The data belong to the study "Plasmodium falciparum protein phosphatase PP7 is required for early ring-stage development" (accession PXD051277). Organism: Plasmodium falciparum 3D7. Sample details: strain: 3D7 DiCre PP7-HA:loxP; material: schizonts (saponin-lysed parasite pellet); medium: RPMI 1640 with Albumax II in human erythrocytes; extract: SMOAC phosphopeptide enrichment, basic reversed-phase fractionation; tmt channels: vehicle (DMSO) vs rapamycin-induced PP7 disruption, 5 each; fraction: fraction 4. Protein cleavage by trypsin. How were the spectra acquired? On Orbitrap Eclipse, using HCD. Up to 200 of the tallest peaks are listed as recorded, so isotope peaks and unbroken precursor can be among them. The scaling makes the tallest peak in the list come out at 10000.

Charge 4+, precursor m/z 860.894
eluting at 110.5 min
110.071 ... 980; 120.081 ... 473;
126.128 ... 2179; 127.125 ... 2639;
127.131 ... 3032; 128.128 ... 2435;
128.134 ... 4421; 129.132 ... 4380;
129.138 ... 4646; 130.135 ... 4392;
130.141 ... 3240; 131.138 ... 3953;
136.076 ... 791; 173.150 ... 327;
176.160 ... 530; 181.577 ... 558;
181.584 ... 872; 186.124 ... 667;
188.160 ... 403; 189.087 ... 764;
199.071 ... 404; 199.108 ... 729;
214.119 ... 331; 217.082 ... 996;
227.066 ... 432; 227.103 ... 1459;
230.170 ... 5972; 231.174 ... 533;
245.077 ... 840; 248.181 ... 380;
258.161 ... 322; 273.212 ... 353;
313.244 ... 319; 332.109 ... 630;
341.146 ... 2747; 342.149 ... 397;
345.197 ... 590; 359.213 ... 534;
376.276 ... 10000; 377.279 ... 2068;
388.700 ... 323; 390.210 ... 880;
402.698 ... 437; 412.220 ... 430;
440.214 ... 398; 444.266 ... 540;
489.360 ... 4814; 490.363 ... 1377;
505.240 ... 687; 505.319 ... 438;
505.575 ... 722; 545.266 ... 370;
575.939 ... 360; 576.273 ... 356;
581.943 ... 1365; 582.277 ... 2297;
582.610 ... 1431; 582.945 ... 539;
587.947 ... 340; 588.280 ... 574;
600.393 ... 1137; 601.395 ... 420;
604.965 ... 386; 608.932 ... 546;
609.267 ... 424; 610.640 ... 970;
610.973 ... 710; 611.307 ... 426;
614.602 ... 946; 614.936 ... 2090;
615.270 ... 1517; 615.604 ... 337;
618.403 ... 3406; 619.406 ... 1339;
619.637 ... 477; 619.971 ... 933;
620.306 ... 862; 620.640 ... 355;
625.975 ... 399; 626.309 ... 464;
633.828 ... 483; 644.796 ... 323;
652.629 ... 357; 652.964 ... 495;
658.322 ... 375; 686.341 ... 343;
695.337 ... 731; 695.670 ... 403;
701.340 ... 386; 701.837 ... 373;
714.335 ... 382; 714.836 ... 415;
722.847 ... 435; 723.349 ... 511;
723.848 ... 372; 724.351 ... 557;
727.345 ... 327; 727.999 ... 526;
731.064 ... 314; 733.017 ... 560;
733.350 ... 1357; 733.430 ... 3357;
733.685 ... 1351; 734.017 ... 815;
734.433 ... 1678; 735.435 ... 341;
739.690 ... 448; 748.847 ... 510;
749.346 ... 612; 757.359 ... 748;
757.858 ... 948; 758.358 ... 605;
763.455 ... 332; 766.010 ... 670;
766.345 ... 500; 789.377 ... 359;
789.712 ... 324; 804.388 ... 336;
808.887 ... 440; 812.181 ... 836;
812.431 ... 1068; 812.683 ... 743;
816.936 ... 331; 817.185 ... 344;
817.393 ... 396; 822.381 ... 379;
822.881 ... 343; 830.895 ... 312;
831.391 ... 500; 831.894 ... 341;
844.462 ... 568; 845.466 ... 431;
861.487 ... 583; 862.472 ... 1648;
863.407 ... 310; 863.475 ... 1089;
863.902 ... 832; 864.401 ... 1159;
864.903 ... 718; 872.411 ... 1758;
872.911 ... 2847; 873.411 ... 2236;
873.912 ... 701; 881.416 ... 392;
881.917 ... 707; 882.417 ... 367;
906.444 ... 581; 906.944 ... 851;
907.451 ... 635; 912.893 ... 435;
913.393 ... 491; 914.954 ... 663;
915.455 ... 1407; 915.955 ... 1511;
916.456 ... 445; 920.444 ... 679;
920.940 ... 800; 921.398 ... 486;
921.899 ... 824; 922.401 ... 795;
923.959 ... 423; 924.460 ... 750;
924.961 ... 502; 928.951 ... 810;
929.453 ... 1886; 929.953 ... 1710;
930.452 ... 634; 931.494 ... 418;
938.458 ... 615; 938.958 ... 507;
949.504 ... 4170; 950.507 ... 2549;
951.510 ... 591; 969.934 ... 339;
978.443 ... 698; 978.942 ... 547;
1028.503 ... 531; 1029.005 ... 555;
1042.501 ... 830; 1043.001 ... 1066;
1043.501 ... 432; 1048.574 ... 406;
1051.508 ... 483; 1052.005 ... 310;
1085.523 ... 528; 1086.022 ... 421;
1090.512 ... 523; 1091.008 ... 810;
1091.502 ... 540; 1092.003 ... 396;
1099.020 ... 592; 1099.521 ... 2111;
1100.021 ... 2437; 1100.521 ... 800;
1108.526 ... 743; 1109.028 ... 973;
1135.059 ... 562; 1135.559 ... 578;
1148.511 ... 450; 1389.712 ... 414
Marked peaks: 376.276 [y1 +K(tmt)]; 489.360 [y2 +I]; 618.403 [y3 +E]; 733.430 [y4 +D]; 949.504 [y6 +SE]; 1048.574 [y7 +V]; 359.213 [b1 +(tmt)-E]; 258.161 [b2^2 +R]; 804.388 [b4 +C(cam)E]; 402.698 [b4^2]; 978.443 [b6 +SS]; 644.796 [b8^2 +FY]; 722.847 [b9^2 +R]; 600.393 [y3-18]; 844.462 [y5-18]; 931.494 [y6-18]; 686.341 [y10-17^2]; 906.444 [y13-18^2]; 658.322 [b3-17]; 714.335 [b9-17^2]; 757.359 [b10-98^2]; 830.895 [b11-98^2]; 921.398 [b12-98^2]; 332.109 [int. SED]; 341.146 [int. PEN]; 440.214 [int. PENV]; 120.081 [F immonium]; 136.076 [Y immonium]; 230.170 [tag ion]; 126.128 [reporter]; 127.125 [reporter]; 127.131 [reporter]; 128.128 [reporter]; 128.134 [reporter]; 129.132 [reporter]; 129.138 [reporter]; 130.135 [reporter]; 130.141 [reporter]; 131.138 [reporter]; 231.174 [tag ion 13C]; 342.149 [int. PEN 13C]; 377.279 [y1 13C]; 490.363 [y2 13C]; 601.395 [y3-18 13C]; 619.406 [y3 13C]; 714.836 [b9-17^2 13C]; 723.349 [b9^2 13C]; 723.848 [b9^2 13C2]; 724.351 [b9^2 13C3]; 734.433 [y4 13C]; 735.435 [y4 13C2]; 757.858 [b10-98^2 13C]; 758.358 [b10-98^2 13C2]; 831.391 [b11-98^2 13C]; 831.894 [b11-98^2 13C2]; 845.466 [y5-18 13C]; 906.944 [y13-18^2 13C]; 907.451 [y13-18^2 13C2]; 921.899 [b12-98^2 13C]; 922.401 [b12-98^2 13C2]; 950.507 [y6 13C]; 951.510 [y6 13C2]
Putative peptide: (tmt)-ERC(cam)ESSFYRS(ph)FT(ph)LPENVSEDEIK(tmt) (80%)
Neutral mass: 3439.547 Da